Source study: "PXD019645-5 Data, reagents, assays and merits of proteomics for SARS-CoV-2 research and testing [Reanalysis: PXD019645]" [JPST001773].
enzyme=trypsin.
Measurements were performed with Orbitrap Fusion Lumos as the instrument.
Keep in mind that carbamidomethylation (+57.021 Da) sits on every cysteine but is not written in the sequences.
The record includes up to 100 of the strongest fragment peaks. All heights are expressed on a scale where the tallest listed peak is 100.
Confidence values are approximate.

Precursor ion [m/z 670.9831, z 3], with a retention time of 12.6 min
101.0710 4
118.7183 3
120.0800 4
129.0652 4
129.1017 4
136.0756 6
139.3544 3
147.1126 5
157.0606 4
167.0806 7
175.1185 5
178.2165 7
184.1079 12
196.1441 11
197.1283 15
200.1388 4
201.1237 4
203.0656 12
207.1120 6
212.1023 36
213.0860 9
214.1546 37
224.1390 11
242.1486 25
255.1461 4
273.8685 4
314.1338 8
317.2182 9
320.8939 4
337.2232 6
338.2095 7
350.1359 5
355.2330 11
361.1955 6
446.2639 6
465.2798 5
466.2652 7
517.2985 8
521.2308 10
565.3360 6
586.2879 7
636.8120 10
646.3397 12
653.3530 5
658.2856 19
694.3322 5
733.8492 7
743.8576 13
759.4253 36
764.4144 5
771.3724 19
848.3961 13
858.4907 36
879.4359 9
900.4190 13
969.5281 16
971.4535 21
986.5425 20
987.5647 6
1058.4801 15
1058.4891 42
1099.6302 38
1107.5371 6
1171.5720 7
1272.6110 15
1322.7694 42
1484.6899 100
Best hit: SDLPNPDTLSAELHCWR
ID confidence: 99%
PTMs: only the fixed ones
Molecular formula: C86H131N25O29S
Theoretical neutral mass: 2009.9265 Da
Mass error: +0.5 ppm
Explained intensity: 33%
Bonds covered: 14 of 16
Observed mass: 2009.927 Da
Stretches of unproven order: S1-D2, P4-N5
Identified fragments: 175.1185 [y1+], 203.0656 [b2+], 314.1338 [internal PDT], 361.1955 [y2+], 521.2308 [y3+], 586.2879 [y9++], 636.8120 [y10++], 658.2856 [y4+], 694.3322 [y11++], 733.8492 [y12-H2O++], 771.3724 [y5+], 848.3961 [y14++], 900.4190 [y6+], 971.4535 [y7+], 1058.4801 [y8+], 1171.5720 [y9+], 1272.6110 [y10+], 1484.6899 [y12+]